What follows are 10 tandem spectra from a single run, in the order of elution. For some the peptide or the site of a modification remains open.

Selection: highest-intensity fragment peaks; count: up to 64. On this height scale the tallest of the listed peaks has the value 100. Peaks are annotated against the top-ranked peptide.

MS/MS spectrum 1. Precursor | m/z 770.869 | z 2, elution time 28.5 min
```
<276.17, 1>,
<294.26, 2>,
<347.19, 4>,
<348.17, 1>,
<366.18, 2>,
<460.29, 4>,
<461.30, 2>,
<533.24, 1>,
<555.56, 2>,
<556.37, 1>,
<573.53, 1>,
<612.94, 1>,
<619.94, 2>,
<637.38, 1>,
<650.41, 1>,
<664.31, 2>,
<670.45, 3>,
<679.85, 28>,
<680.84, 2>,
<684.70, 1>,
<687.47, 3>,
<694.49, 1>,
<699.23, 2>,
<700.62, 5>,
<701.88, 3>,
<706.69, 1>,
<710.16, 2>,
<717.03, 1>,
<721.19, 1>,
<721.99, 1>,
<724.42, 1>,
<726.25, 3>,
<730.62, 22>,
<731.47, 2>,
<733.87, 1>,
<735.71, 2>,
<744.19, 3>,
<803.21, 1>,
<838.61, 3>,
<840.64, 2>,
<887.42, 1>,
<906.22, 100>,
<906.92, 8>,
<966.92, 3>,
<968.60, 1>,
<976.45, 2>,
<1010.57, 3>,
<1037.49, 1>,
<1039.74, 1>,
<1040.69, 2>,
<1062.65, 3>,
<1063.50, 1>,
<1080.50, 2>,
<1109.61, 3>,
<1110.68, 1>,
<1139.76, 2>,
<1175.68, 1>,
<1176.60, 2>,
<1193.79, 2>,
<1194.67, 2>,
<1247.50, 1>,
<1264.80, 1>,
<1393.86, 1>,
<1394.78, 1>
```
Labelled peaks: {"838.61": "y7", "1062.65": "y9", "1193.79": "y10", "347.19": "b3", "906.22": "b8", "1176.60": "y10-NH3", "460.29": "b4-H2O", "1063.50": "y9 13C", "1194.67": "y10 13C"}
First choice: KM[Oxidation]AMSHGFKTEEK selected as M+1 (probable)
Cleavages seen: 4 of 12; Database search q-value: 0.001; Species: Homo sapiens

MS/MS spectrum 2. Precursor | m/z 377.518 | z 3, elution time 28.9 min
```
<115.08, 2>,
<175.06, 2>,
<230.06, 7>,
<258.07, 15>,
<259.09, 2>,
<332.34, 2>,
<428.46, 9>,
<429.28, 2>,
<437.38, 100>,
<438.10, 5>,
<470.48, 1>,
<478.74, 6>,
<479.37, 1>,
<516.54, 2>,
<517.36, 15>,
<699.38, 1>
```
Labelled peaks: {"175.06": "y1", "437.38": "y8(2+)", "517.36": "y9(2+)", "258.07": "b2", "478.74": "b9(2+)", "428.46": "y8-H2O(2+)", "230.06": "a2"}
First choice: PC[Carbamidomethyl]PGRGHGHR (likely)

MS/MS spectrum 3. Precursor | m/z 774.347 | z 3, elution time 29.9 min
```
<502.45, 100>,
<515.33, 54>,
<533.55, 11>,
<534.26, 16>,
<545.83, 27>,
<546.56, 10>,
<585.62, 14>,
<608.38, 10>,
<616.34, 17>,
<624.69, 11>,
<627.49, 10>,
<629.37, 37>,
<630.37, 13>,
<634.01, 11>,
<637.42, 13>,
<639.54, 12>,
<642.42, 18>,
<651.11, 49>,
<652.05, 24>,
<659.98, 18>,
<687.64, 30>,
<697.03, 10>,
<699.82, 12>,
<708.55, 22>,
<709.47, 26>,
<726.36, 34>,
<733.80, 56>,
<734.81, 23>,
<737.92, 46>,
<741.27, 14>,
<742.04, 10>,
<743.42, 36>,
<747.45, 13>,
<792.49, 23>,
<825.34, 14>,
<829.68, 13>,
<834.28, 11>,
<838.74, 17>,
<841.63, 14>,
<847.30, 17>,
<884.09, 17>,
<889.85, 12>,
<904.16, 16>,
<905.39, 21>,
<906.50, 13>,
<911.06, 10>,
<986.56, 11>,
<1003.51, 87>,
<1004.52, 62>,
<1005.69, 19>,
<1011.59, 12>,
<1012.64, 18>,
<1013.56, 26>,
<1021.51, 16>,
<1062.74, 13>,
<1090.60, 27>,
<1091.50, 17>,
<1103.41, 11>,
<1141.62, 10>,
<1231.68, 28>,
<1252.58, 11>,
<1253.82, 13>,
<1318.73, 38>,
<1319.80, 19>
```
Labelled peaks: {"515.33": "y4", "629.37": "y5", "792.49": "y6", "906.50": "y7", "1003.51": "y8", "502.45": "y8(2+)", "1090.60": "y9", "545.83": "y9(2+)", "627.49": "y10(2+)", "747.45": "b6", "905.39": "b8", "1231.68": "b10", "616.34": "b10(2+)", "1318.73": "b11", "659.98": "b11(2+)", "708.55": "b12(2+)", "904.16": "b15(2+)", "986.56": "y8-NH3", "651.11": "b11-H2O(2+)", "630.37": "y5 13C", "1004.52": "y8 13C", "1091.50": "y9 13C", "1319.80": "b11 13C"}
First choice: FNKNNEGTYYSPNYNPQS[Formyl]R (probable)
Cleavages seen: 9 of 18; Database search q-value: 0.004; Species: Homo sapiens

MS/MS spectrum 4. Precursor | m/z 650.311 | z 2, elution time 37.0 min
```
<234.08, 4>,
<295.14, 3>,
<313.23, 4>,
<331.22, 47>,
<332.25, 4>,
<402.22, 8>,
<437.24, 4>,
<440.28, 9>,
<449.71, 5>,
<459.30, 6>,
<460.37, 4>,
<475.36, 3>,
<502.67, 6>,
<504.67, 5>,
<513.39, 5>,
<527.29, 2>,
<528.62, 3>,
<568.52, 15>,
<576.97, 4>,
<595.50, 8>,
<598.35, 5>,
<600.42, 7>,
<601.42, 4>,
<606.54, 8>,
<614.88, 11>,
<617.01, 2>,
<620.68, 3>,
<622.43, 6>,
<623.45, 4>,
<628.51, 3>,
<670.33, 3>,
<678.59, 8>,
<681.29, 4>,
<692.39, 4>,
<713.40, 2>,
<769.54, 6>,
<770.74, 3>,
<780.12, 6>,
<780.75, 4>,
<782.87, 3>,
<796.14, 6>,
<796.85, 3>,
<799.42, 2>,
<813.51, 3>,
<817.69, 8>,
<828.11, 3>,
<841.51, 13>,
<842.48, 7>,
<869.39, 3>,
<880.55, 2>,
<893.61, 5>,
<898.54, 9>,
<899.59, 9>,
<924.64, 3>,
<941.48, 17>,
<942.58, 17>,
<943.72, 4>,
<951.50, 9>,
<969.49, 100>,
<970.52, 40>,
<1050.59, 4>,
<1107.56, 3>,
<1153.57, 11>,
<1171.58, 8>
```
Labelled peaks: {"234.08": "y2", "331.22": "y3", "402.22": "y4", "459.30": "y5", "622.43": "y6", "769.54": "y7", "678.59": "b5", "841.51": "b6", "898.54": "b7", "969.49": "b8", "1153.57": "b10", "313.23": "y3-H2O", "513.39": "b4-H2O", "880.55": "b7-H2O", "951.50": "b8-H2O", "941.48": "a8", "770.74": "y7 13C", "842.48": "b6 13C", "970.52": "b8 13C"}
First choice: [Formyl]-RC[Carbamidomethyl]SVFYGAPSK (likely); RC[Carbamidomethyl]S[Formyl]VFYGAPSK (unlikely)
Positional isomers that this scan does not fully resolve.

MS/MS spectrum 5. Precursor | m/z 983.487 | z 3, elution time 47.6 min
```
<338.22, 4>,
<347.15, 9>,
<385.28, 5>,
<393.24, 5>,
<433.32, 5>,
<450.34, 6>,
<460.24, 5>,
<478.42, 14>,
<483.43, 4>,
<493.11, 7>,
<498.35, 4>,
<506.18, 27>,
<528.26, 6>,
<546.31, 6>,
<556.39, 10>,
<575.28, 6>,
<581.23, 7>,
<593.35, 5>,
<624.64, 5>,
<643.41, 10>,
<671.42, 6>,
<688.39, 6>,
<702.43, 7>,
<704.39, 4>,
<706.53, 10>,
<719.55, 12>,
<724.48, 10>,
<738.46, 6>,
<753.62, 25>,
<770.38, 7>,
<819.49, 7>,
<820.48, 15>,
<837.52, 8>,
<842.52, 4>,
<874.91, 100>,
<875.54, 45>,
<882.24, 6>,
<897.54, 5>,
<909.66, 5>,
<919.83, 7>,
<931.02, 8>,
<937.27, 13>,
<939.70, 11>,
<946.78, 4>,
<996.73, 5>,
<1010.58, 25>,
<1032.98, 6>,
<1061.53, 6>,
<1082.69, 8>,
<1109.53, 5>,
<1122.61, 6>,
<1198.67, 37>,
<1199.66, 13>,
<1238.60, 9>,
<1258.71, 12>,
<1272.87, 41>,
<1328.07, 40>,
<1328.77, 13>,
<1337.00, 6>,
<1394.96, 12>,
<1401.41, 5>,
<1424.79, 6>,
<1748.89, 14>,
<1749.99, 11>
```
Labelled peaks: {"724.48": "y5", "909.66": "y7", "1010.58": "y8", "506.18": "y8(2+)", "1109.53": "y9", "1238.60": "y10", "1394.96": "y12", "1748.89": "y15", "874.91": "y15(2+)", "1328.07": "y24(2+)", "338.22": "b6(2+)", "706.53": "y5-H2O", "1749.99": "y15 13C"}
First choice: HRQGPVN[Ammonia-loss]LLSDPEQGVEVTGQYEREK (possible); HRQ[Ammonia-loss]GPVNLLSDPEQGVEVTGQYEREK (unlikely)
Positional isomers that this scan does not fully resolve.

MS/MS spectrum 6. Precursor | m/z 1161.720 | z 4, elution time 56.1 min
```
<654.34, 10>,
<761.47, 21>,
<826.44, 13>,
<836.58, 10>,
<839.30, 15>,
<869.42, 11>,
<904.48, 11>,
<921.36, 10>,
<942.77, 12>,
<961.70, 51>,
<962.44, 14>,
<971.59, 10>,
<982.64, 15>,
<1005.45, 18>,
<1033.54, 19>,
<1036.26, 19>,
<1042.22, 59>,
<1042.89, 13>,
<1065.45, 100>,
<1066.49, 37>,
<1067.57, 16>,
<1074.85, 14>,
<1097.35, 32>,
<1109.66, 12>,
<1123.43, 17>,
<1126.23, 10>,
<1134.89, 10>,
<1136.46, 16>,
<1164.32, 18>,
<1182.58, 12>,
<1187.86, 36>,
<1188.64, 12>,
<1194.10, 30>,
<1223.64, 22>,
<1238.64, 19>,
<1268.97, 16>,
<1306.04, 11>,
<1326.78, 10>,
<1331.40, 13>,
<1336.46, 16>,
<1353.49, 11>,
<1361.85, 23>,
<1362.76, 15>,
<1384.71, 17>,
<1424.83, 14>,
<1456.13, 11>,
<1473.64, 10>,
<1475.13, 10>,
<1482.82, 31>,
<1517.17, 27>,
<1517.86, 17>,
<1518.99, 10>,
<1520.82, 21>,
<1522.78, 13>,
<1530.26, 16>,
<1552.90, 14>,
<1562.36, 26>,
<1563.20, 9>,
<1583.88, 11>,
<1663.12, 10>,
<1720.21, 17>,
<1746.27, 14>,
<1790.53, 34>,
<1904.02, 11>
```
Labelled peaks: {"839.30": "y7", "1065.45": "y9", "1136.46": "y10", "1223.64": "y11", "1336.46": "y12", "1520.82": "y14", "961.70": "y18(2+)", "869.42": "b14(2+)", "1361.85": "b22(2+)", "1562.36": "b26(2+)", "1042.22": "b26(3+)", "1066.49": "y9 13C"}
First choice: RPDFC[Carbamidomethyl]PFQC[Carbamidomethyl]PAHSHYELC[Carbamidomethyl]GDSC[Carbamidomethyl]PGSC[Carbamidomethyl]PSLSAPEGC[Carbamidomethyl]ESAC[Carbamidomethyl]R selected as M+1 (probable)
Cleavages seen: 8 of 39; Species: Homo sapiens

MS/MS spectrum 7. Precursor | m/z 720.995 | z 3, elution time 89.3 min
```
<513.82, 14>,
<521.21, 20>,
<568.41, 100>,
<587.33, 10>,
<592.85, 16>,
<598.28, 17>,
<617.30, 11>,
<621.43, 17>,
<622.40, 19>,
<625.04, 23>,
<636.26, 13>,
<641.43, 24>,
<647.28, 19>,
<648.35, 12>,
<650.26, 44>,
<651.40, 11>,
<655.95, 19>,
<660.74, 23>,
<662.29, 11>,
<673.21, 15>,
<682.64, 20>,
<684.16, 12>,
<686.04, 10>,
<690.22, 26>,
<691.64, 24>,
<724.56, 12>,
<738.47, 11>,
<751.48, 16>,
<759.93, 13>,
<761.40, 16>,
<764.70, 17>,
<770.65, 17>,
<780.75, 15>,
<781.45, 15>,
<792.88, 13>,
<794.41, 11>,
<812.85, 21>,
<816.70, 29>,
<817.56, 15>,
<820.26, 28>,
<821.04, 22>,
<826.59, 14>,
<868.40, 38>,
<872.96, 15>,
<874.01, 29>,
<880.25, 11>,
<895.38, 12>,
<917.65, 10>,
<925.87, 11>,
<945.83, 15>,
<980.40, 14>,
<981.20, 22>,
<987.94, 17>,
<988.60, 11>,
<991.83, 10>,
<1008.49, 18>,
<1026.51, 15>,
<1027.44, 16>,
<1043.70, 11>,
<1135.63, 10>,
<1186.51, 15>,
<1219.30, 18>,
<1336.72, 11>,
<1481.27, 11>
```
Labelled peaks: {"650.26": "y5", "781.45": "y6", "868.40": "y7", "1135.63": "y10", "568.41": "y10(2+)", "625.04": "y11(2+)", "770.65": "y14(2+)", "987.94": "y18(2+)", "521.21": "b5", "622.40": "b6", "1026.51": "b10", "513.82": "b10(2+)", "647.28": "b13(2+)", "895.38": "b9-H2O", "651.40": "y5 13C"}
First choice: SVNGYTFGSLPGLSMC[Carbamidomethyl]AEDR (confident)
Cleavages seen: 8 of 19; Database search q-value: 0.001; Species: Homo sapiens

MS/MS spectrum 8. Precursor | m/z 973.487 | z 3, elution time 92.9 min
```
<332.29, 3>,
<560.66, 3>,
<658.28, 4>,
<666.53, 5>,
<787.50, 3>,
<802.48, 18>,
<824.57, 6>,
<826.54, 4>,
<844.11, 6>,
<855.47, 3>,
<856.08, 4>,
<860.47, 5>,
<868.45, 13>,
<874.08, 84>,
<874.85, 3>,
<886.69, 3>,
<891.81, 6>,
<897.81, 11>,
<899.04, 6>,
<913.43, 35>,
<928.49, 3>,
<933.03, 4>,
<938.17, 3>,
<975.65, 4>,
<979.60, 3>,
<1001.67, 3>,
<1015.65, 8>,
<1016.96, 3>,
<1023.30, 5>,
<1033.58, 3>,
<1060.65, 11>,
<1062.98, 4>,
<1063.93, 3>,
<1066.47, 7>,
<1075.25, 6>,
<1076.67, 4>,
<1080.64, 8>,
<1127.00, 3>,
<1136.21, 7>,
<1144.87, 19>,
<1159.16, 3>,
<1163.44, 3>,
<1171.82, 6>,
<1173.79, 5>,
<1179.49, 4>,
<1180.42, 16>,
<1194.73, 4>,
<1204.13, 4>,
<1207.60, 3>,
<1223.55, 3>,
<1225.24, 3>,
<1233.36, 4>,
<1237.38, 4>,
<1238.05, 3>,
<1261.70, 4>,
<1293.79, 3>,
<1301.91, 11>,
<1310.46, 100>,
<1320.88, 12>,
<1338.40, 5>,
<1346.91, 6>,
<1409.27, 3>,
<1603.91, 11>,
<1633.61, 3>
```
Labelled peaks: {"1066.47": "y9", "1194.73": "y10", "844.11": "y14(2+)", "1080.64": "y18(2+)", "1144.87": "y19(2+)", "1180.42": "y20(2+)", "1261.70": "y21(2+)", "1310.46": "y22(2+)", "897.81": "y23(3+)", "1076.67": "b19(2+)", "1320.88": "b23(2+)", "1301.91": "y22-NH3(2+)", "874.08": "y22(3+) or b8"}
First choice: [Formyl]-SLAPYAQDTQEKLNHQLEGLTFQMK (likely); S[Formyl]LAPYAQDTQEKLNHQLEGLTFQMK (unlikely)
Positional isomers that this scan does not fully resolve.
Species: Homo sapiens

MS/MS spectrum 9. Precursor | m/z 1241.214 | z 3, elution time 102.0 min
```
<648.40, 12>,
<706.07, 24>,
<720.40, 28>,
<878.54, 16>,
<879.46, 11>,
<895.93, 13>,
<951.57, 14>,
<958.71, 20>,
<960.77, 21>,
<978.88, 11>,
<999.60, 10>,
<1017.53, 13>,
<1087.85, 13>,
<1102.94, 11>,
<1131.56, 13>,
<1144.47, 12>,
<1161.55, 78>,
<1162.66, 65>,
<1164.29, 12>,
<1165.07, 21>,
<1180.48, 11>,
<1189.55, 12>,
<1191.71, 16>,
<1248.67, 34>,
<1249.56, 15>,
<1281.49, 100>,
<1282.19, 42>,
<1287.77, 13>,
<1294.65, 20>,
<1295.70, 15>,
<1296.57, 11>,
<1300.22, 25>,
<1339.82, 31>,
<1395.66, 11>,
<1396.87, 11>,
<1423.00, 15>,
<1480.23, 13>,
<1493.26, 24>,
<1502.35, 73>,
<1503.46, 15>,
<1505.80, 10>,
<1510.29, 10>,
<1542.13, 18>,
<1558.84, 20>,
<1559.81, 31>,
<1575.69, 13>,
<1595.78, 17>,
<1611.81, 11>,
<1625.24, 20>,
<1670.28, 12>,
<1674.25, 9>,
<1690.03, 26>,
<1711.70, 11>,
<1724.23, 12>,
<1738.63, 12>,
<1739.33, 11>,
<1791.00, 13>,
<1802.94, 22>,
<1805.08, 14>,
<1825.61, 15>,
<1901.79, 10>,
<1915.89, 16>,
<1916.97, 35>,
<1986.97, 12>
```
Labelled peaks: {"878.54": "y8", "1161.55": "y11", "1248.67": "y12", "1505.80": "y14", "960.77": "y18(2+)", "1164.29": "y21(2+)", "720.40": "b6", "1131.56": "b10", "1294.65": "b11", "1395.66": "b12", "1558.84": "b13", "1802.94": "b15", "1915.89": "b16", "958.71": "b16(2+)", "1986.97": "b17", "1281.49": "b22(2+)", "1423.00": "b25(2+)", "1674.25": "b30(2+)", "1724.23": "b31(2+)", "1144.47": "y11-NH3", "879.46": "y8 13C", "1162.66": "y11 13C", "1249.56": "y12 13C", "1295.70": "b11 13C"}
First choice: [Formyl]-ADDKVYPGEQYTYMLLATEEQSPGEGDGNC[Carbamidomethyl]VTR (likely); ADDK[Formyl]VYPGEQYTYMLLATEEQSPGEGDGNC[Carbamidomethyl]VTR (unlikely)
Positional isomers that this scan does not fully resolve.
Species: Homo sapiens

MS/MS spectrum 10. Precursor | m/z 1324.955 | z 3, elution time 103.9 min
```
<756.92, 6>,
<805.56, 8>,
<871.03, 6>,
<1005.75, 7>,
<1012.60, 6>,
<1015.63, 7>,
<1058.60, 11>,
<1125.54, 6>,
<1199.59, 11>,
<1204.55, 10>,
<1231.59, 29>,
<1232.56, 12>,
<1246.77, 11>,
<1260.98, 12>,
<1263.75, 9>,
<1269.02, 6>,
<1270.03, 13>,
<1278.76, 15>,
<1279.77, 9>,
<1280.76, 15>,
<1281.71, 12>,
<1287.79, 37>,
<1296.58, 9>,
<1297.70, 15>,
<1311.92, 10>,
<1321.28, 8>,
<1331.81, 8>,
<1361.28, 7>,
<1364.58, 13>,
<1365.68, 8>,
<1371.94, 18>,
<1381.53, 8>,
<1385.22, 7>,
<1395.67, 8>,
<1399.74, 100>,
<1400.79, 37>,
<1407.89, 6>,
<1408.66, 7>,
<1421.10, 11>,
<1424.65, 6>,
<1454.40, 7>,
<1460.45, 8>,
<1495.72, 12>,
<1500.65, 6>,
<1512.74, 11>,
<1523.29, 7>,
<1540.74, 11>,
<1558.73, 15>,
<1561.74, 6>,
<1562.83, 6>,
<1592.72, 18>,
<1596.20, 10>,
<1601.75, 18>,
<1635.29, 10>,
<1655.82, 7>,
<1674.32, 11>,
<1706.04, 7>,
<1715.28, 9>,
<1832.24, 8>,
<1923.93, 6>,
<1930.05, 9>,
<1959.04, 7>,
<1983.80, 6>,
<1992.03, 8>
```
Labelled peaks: no ion series assigned
First choice: unknown

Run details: The analysed material came from Homo sapiens. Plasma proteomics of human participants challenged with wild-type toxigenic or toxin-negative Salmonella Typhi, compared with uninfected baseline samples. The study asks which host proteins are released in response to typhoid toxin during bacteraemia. Plasma immunodepleted of 14 abundant proteins (MARS-14), acetone precipitated, S-Trap trypsin digestion; nanoLC (125 min gradient, C18) on Orbitrap Elite, label-free quantification with MaxQuant. The digest was prepared with trypsin. Fragmentation: CID; instrument: LTQ Orbitrap Elite. MS2 resolution: low (0.5 m/z tolerance).